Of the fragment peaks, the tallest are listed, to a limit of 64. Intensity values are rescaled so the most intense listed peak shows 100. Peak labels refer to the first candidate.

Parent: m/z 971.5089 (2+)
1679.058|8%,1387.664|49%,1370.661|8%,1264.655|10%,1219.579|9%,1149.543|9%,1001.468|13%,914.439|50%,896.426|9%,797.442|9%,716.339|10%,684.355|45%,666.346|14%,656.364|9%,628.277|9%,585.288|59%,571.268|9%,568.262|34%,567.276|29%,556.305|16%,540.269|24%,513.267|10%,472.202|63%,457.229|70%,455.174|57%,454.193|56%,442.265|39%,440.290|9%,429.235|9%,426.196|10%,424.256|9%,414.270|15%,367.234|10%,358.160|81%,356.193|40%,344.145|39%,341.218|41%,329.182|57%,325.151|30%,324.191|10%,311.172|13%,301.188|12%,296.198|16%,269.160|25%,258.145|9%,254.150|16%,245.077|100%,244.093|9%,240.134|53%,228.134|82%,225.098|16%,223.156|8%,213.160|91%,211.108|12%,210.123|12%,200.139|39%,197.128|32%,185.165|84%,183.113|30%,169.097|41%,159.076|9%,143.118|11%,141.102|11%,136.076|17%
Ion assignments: y2+ 269.16 | y3+ 356.19 | y5+ 556.31 | y6+ 716.34 | y8+ 914.44 | y9+ 1001.47 | y11+ 1219.58 | y13+ 1387.66 | b2+ 213.16 | y8-H2O+ 896.43 | a2+ 185.17 | int APA 240.13 | int APAA 311.17
Assignment: VIITGAPAAFSPTC[Carbamidomethyl]TVSHI
Probability: 0.99
Other candidates: nothing close
Formula: C87H140N22O26S
Monoisotopic mass: 1941.0030 Da
Error: +0.1 ppm
Share of listed intensity explained: 25%
Bond coverage: 9 of 18
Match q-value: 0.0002
From protein: Peroxiredoxin AHP1 (AHP1, P38013)
Position in protein: 49-67
Taxon: Saccharomyces cerevisiae
Neutral mass: 1941.003 Da
Peptide ends: one end was not made by the enzyme

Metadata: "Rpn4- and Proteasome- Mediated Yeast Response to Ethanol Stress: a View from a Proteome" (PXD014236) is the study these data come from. The sample was prepared from Saccharomyces cerevisiae. Experimental condition: medium: YPD. Enzymatic digestion was performed using trypsin. Recorded on Q Exactive HF.